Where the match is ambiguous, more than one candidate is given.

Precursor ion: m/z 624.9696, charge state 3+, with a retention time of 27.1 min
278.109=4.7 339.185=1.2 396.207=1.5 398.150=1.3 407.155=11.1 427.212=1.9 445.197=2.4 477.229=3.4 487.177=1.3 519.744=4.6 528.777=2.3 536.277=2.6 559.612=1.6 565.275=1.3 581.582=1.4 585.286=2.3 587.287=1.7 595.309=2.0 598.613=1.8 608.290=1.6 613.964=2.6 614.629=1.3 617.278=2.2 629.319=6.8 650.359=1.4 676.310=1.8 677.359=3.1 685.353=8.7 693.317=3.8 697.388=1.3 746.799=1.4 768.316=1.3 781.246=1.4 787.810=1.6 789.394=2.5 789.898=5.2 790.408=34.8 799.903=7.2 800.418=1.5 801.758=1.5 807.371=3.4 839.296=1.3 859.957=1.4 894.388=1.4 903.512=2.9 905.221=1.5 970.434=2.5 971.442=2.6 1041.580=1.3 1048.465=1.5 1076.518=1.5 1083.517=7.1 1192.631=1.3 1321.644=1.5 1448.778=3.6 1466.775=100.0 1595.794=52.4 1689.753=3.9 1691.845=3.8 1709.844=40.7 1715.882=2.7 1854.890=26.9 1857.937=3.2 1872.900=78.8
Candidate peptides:
- YNEPLTDHIPSSQLMK, probability 90%
Modified residues: none
Formula: C82H129N21O27S
Calculated mass: 1871.9087 Da
Mass error: -11.6 ppm
Intensity explained: 59%
Bond coverage: 7 of 15
Protein: CRAL-TRIO domain-containing protein (PDIGIT_LOCUS14380, A0A9W4UU41)
Taxon: Periconia digitata
Residues whose order the peaks leave open: L5-H8, P10-L14, M15-K16
Peak identities:
278.109: b2
407.155: b3
487.177: b4-NH3
677.359: internal PLTDHI
685.353: y12^2
789.394: b14-H2O^2
789.898: y14-NH3^2
790.408: y7
903.512: y8
970.434: b8
971.442: b8 13C
1083.517: b9
1448.778: y13-H2O
1466.775: y13
1595.794: b14
1691.845: y15-H2O
1709.844: y15

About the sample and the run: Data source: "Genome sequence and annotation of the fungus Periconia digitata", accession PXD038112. Source organism: Periconia digitata. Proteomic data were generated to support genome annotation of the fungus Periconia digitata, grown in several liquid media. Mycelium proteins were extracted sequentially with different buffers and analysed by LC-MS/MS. The sample: strain: Y3 (CNCM I-4278); material: mycelium. Proteins were subjected to digestion with trypsin. Data were collected on timsTOF Pro.